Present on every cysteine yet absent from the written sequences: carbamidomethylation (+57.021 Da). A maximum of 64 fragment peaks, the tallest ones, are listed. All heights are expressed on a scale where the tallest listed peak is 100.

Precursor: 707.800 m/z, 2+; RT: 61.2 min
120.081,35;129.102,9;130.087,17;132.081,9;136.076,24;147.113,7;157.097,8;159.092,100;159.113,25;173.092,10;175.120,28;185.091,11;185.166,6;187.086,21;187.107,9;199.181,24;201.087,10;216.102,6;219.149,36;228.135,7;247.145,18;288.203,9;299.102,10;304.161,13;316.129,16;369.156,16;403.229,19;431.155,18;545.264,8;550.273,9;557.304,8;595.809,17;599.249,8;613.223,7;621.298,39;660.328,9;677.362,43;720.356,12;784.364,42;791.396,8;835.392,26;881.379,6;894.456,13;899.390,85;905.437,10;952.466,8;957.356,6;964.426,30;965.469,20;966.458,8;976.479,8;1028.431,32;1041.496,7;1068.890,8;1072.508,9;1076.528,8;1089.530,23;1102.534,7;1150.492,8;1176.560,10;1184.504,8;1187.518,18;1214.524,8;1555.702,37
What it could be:
  EAWEDYAM[Oxidation]VER - 99%
Protein: Dynein, axonemal, heavy chain 3, isoform D (Dnah3, Q9VZ77); Residues: 1488-1498; Protein's organism: Drosophila melanogaster; Precursor neutral mass: 1413.585 Da
Fragment annotation: imm Y 136.08; imm W 159.09; a2 173.09; y1 175.12; b2 201.09; y2 304.16; WE internal 316.13; b3-H2O 369.16; y3 403.23; WED internal 431.16; y4 550.27; y5-CH4SO 557.30; y9-NH3^2+ 599.25; b5-H2O 613.22; y5 621.30; y6 784.36; y7-CH4SO 835.39; y7-H2O 881.38; y7 899.39; y8 1028.43; y9 1214.52

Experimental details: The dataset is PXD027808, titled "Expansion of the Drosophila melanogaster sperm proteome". Species sampled: Drosophila melanogaster. Sample conditions: strain: w1118; material: sperm from seminal vesicles; time: 7 days old; medium: cornmeal medium. Peptides were produced with trypsin as the protease. MS used: Q Exactive.